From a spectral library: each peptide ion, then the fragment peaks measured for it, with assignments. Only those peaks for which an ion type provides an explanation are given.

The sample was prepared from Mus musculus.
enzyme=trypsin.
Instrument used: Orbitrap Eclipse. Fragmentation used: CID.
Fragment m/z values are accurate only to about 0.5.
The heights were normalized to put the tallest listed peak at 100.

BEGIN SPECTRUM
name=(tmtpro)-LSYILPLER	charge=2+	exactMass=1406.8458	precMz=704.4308
      m/z      Int.       Ion
    304.2         2        y2
    390.5        13        a1
    418.3        31        b1
    496.3         2    y4-H2O
    497.4        24    y4-NH3
    505.3        12        b2
    514.4        28        y4
    627.6        15        y5
    640.4         5        a3
    650.4         4    b3-H2O
    668.5        16        b3
    669.6         6    b3 13C
    695.5        16 precursor-H2O(2+)
    740.6        12        y6
    763.5         5    b4-H2O
    764.5         3 b4-H2O 13C
    781.6        42        b4
    782.5         3    b4 13C
    866.7         4        a5
    894.6       100        b5
    903.6        23        y7
    990.7        89        y8
   1104.8         7        b7
   1233.7        31        b8
   1234.8         4    b8 13C
END SPECTRUM
Confidence: 99%

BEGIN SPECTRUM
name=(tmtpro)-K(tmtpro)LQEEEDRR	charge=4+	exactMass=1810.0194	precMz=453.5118
      m/z      Int.       Ion
    166.1        54    y2(2+)
    175.1        12        y1
    331.3        16        y2
    352.7        50    y5(2+)
    426.0        33    b2(2+)
    545.4        30 b4-H2O(2+)
    554.6        71    b4(2+)
    619.0        34    b5(2+)
    683.6        40    b6(2+)
    741.0       100    b7(2+)
END SPECTRUM
Confidence: 99%

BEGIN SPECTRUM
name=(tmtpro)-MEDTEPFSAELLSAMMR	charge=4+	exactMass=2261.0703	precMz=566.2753
      m/z      Int.       Ion
    306.1         4        y2
    436.2         3        b1
    437.4        19        y3
    455.8        25    b5(2+)
    508.4        12        y4
    595.4        31        y5
    596.4         7    y5 13C
    677.2       100   y12(2+)
    680.3         7        b3
    681.3         2    b3 13C
    708.4         4        y6
    778.3        18   b11(2+)
    781.4         8        b4
    910.4        20        b5
    911.4         9    b5 13C
END SPECTRUM
Confidence: 99%

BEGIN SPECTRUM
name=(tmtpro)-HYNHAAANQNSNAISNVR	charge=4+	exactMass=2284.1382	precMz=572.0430
      m/z      Int.       Ion
    388.2        13        y3
    464.5        17    b5(2+)
    475.4        85        y4
    476.4        32    y4 13C
    505.1        76   b11(3+)
    543.0        39 b12(3+) or y10-H2O(2+)
    561.2       100   y16(3+)
    588.3        50        y5
    592.5        17    b8(2+)
    656.3         9    b9(2+)
    659.5        25        y6
    660.6        11    y6 13C
    773.5        30        y7
    814.3         9   b12(2+)
    849.6        20   b13(2+)
    860.5         5        y8
END SPECTRUM
Confidence: 99%